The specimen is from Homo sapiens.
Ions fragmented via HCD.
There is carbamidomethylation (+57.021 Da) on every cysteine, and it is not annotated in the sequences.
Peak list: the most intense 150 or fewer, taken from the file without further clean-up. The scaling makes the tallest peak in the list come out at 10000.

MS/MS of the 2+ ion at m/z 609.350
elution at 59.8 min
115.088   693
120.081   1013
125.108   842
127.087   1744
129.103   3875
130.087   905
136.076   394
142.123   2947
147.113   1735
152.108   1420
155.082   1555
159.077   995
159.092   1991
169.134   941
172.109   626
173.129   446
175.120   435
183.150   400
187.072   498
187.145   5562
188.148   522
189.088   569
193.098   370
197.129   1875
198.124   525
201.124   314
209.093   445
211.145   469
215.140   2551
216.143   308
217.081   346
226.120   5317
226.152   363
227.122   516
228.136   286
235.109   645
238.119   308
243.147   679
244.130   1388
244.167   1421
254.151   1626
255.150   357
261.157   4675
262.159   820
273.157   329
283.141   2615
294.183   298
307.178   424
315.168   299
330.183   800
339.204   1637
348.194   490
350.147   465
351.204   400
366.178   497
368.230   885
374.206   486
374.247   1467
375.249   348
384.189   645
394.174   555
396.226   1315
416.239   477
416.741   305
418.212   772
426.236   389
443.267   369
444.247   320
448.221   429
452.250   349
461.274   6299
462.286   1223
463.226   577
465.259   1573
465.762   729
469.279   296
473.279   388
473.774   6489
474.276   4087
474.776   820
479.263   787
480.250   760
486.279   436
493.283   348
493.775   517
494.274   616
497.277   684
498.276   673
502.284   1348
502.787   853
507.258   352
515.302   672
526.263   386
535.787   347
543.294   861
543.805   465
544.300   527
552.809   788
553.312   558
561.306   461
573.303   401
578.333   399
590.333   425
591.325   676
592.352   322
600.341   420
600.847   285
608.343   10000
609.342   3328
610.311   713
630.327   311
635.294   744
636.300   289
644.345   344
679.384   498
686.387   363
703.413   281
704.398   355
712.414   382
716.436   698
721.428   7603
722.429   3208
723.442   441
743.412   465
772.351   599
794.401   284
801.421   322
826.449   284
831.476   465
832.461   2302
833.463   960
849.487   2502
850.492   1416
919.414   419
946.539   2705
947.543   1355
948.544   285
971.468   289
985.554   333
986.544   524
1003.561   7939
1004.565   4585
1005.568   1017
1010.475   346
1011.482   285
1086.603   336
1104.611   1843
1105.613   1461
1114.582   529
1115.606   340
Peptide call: LTGPQLFSLNK
Estimated probability: 99%
Modifications: none; Calculated mass: 1216.6816 Da; Matched intensity: 70%; Observed mass: 1216.685 Da
Peaks accounted for: 1003.561 y9, 721.428 y6, 473.774 y8^2+, 461.274 y4, 187.145 a2, 226.120 internal PQ, 261.157 y2, 1004.565 y9 isotope, 474.276 y8^2+ isotope, 129.103 y1-H2O, 722.429 y6 isotope, 946.539 y8, 283.141 internal GPQ, 215.140 b2, 849.487 y7, 832.461 y7-NH3, 197.129 b2-H2O, 1104.611 y10, 127.087 internal GP-CO, 147.113 y1, 339.204 internal PQL, 254.151 b3-H2O, 465.259 y8-NH3^2+, 155.082 internal GP, 1105.613 y10 isotope, 244.167 a3, 850.492 y7 isotope, 244.130 y2-NH3, 947.543 y8 isotope, 502.284 y9^2+, 396.226 internal GPQL, 1005.568 y9 2nd isotope, 120.081 imm F, 159.077 internal TG, 833.463 y7-NH3 isotope, 130.087 y1-NH3, 502.787 y9^2+ isotope, 262.159 y2 isotope, 474.776 y8^2+ 2nd isotope, 330.183 internal LFS-H2O, 552.809 y10^2+, 479.263 b5-H2O, 480.250 b5-NH3, 465.762 y8-NH3^2+ isotope, 497.277 b5, 243.147 y2-H2O, 384.189 internal TGPQ, 235.109 internal FS, 494.274 y9-NH3^2+ isotope, 553.312 y10^2+ isotope, 198.124 internal PQ-CO, 986.544 y9-NH3, 188.148 a2 isotope, 493.775 y9-NH3^2+, 227.122 internal PQ isotope, 348.194 internal LFS, 416.239 y7-H2O^2+, 831.476 y7-H2O, 543.805 y10-H2O^2+, 173.129 internal SL-CO, 590.333 y5-H2O, 600.341 precursor-H2O^2+, 573.303 internal PQLFS, 351.204 b4-H2O, 443.267 y4-H2O, 686.387 internal PQLFSL, 704.398 y6-NH3, 493.283 y9-H2O^2+, 1086.603 y10-H2O, 985.554 y9-H2O, 592.352 b6-H2O, 444.247 y4-NH3, 201.124 internal SL, 216.143 b2 isotope, 416.741 y7-H2O^2+ isotope, 315.168 internal SLN, 469.279 a5, 228.136 internal LN, 948.544 y8 2nd isotope, 600.847 precursor-H2O^2+ isotope, 826.449 b8-H2O, 703.413 y6-H2O